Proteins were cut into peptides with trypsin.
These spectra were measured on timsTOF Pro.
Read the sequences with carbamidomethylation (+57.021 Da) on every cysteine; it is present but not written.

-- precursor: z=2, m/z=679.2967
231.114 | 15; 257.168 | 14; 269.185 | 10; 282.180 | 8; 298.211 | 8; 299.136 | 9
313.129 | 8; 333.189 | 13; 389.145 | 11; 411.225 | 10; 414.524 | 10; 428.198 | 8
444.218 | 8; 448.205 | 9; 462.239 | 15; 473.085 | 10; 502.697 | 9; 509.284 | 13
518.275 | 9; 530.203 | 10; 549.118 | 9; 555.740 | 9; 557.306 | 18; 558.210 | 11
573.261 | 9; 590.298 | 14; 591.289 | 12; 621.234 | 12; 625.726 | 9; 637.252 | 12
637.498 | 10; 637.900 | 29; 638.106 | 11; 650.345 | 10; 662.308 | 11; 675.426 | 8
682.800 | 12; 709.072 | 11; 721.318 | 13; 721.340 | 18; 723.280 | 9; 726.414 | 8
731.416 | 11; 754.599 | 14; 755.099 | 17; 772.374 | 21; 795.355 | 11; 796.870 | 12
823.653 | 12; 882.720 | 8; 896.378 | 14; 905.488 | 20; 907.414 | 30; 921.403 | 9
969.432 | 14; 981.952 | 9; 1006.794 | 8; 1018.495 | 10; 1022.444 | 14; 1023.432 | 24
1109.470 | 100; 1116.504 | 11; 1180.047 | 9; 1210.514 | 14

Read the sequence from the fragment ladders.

Neutral mass 1356.579 Da (precursor m/z 679.2967, 2+).

y ions, from the C-terminus, starting at water plus a proton (19.018):
y2 333.189: +314.171 = a gap (could be K + W, in either order)
y3 462.239: +129.050 = E
y4 590.298: +128.059 = Q
y5 721.340: +131.042 = M
y6 907.414: +186.074 = W
y7 1022.444: +115.030 = D
y8 1109.470: +87.026 = S
y9 1210.514: +101.044 = T
Last y ion to whole peptide (MH+): 147.07 = F

Combined: FTSDWMQE[gap 314.171]. These steps give only the mass of each gap.

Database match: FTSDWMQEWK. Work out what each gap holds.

WK weighs 314.174, for the gap of 314.171.
The peptide's calculated mass is 1356.581 Da.

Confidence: 0.99
What each peak is: {"333.19": "y2", "462.24": "y3", "590.30": "y4", "721.34": "y5", "907.41": "y6", "1022.44": "y7", "1109.47": "y8", "1210.51": "y9", "637.25": "b5", "896.38": "b7", "444.22": "y3-H2O", "573.26": "y4-NH3", "231.11": "b2-H2O", "389.15": "int(SDW)"}